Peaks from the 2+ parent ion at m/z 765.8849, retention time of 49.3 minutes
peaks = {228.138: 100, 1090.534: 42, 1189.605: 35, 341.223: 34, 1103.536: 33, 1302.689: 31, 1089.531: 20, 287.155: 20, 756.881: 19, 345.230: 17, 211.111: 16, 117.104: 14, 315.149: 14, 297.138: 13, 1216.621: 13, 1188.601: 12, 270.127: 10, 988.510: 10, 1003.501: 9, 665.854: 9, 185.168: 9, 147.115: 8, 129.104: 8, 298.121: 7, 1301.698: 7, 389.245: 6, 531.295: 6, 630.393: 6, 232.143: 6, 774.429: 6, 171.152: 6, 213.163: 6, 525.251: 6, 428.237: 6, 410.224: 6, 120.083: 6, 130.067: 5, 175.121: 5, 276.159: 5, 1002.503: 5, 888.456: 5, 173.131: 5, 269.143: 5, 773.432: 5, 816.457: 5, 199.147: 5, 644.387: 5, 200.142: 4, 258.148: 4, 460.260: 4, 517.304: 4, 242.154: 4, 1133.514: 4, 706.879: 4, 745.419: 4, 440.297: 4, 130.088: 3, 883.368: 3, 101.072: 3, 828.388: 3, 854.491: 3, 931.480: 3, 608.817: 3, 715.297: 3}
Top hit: QWIN(+0.98)GDADLQLEK
Confidence: 99%
Molecular formula: C67H103N17O24
Precursor mass error: +12.4 ppm
Cleavages seen: 11 of 12
Protein's organism: Brochothrix thermosphacta
Measured neutral mass: 1529.755 Da
Order not fixed by the main ion series: Q1-W2
Assigned peaks:
a1: 101.072
y1-H2O: 129.104
y1-NH3: 130.088
y1: 147.115
y2-H2O: 258.148
y2: 276.159
a2: 287.155
b2-H2O: 297.138
b2-NH3: 298.121
b2: 315.149
y3: 389.245
b3-H2O: 410.224
b3: 428.237
y4: 517.304
b4-H2O: 525.251
y11^2: 608.817
y5: 630.393
y6: 745.419
precursor-H2O^2: 756.881
y7: 816.457
b8-H2O: 883.368
y8: 931.480
y9: 988.510
y10: 1103.536
y11: 1216.621

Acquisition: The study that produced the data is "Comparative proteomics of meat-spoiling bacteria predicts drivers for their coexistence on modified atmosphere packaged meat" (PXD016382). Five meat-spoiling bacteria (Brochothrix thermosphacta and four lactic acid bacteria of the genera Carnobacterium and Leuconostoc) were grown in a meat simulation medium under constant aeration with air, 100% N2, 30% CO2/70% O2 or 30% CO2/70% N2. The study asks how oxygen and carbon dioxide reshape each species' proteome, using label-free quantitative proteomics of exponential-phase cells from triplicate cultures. Conditions of this sample: material: bacterial cells; medium: meat simulation medium; time: exponential growth phase. Digested with trypsin. Data were collected with HCD fragmentation on Q Exactive HF-X.